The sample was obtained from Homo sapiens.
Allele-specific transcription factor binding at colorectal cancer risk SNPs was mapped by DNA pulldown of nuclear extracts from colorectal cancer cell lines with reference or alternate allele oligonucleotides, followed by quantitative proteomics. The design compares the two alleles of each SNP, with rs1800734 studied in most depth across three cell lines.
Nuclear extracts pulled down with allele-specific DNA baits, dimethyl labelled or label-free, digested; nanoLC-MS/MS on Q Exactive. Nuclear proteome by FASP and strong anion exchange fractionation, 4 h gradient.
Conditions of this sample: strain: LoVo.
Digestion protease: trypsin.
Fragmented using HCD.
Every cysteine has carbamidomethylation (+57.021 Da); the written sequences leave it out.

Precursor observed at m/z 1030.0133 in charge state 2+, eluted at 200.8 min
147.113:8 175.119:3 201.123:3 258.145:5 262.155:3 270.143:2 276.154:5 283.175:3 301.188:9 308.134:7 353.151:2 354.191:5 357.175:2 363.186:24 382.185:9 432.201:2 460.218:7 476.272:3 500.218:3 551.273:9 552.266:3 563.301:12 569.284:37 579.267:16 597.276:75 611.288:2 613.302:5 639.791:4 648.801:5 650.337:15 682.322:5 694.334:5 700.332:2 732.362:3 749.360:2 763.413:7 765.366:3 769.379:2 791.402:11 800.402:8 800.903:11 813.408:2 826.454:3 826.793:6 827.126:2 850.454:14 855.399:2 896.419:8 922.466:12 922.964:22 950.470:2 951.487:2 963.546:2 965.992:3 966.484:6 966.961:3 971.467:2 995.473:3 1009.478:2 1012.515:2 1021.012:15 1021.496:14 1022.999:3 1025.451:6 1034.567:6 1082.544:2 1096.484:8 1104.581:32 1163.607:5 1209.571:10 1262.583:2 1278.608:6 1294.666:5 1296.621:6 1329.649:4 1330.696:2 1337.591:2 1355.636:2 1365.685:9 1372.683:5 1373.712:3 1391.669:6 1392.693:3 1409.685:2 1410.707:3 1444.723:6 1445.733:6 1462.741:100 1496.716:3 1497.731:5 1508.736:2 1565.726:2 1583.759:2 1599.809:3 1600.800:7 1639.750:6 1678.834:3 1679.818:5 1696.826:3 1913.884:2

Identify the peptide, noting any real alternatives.
AGSPFHPAMEALSLSSLSEK [99%]

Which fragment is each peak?
y1 147.113, int(LS) 201.123, y2-H2O 258.145, y2 276.154, y3 363.186, int(PFH) 382.185, b5 460.218, y4 476.272, int(PAMEA) 500.218, y5 563.301, a6 569.284, b6-H2O 579.267, b6 597.276, int(PAMEAL) 613.302, b13-H2O^2+ 639.791, b13^2+ 648.801, y6 650.337, b7 694.334, y7 763.413, b8 765.366, y15-H2O^2+ 791.402, y15^2+ 800.402, y15^2+ 13C 800.903, y8 850.454, b9 896.419, y17^2+ 922.466, y17^2+ 13C 922.964, y9 963.546, y18^2+ 965.992, parent-H2O^2+ 1021.012, parent-NH3^2+ 1021.496, b10 1025.451, y10 1034.567, b11 1096.484, y11 1163.607, b12 1209.571, b13-H2O 1278.608, y12 1294.666, b13 1296.621, y13 1365.685, b14-H2O 1391.669, b14 1409.685, y14-H2O 1444.723, y14-NH3 1445.733, y14 1462.741, b15 1496.716, b15 13C 1497.731, b16-H2O 1565.726, b16 1583.759, y15 1599.809, b17-H2O 1678.834, b17 1696.826